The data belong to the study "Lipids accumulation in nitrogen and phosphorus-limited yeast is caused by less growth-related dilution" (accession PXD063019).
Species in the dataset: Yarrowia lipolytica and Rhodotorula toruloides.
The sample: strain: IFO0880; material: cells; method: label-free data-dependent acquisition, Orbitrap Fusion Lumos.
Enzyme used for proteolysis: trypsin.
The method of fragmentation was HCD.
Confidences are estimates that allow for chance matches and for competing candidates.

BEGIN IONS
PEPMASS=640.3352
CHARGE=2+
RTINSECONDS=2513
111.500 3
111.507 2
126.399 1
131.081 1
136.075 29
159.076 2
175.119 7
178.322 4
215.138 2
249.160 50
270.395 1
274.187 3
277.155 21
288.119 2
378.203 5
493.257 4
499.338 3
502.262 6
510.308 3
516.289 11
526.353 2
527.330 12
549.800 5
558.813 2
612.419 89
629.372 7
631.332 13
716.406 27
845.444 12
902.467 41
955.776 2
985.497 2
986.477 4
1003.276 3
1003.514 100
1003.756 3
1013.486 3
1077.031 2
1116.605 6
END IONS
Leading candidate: YLTGESLNQVR (prob. 0.99)
Modified residues: none
Chemical formula: C55H90N16O19
Calculated monoisotopic mass: 1278.6568 Da
Explained intensity: 72%
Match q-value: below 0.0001
Peak identities:
1003.514	y9
249.160	a2
902.467	y8
136.075	imm. Y
716.406	y6
277.155	b2
631.332	precursor-18^2+
845.444	y7
516.289	y4
629.372	y5
175.119	y1
1116.605	y10
502.262	y9^2+
549.800	y10-18^2+
378.203	b3
493.257	y9-18^2+
274.187	y2
288.119	internal TGE
215.138	internal LT
159.076	internal TG
985.497	y9-18
131.081	internal TG-28